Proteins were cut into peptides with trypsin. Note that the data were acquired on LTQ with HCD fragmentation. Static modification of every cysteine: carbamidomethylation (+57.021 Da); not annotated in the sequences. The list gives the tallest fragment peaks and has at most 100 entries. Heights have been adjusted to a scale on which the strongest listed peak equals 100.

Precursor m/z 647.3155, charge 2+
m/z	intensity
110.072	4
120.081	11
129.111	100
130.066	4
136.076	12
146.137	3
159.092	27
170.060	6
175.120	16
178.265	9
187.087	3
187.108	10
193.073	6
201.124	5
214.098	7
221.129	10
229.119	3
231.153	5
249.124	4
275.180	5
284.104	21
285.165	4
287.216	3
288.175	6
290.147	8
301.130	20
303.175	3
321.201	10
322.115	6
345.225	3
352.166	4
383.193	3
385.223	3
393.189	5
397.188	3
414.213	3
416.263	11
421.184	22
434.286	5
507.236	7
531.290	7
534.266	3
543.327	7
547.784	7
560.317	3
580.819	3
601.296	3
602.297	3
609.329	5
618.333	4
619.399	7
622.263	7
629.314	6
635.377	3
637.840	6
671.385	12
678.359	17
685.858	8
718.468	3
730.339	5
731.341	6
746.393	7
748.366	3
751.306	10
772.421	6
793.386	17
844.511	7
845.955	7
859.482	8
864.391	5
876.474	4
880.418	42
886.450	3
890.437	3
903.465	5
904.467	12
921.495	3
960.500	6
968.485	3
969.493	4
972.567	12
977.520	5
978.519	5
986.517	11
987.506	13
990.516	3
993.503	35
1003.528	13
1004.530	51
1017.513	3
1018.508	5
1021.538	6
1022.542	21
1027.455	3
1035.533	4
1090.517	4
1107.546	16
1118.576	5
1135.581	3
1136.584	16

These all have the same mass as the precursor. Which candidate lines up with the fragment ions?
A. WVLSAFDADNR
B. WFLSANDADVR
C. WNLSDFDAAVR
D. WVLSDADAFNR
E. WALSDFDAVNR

WNLSDFDAAVR (C). Matched b and y ions by option: 3 for A, 3 for B, 11 for C, 3 for D and 2 for E.

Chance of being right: 99%
Fragment ions: 175.120 (y(1)), 345.225 (y(3)), 416.263 (y(4)), 531.290 (y(5)), 678.359 (y(6)), 793.386 (y(7)), 880.418 (y(8)), 993.503 (y(9)), 1107.546 (y(10)), 301.130 (b(2)), 414.213 (b(3)), 1090.517 (y(10)-NH3), 284.104 (b(2)-NH3), 120.081 (immonium F), 159.092 (immonium W)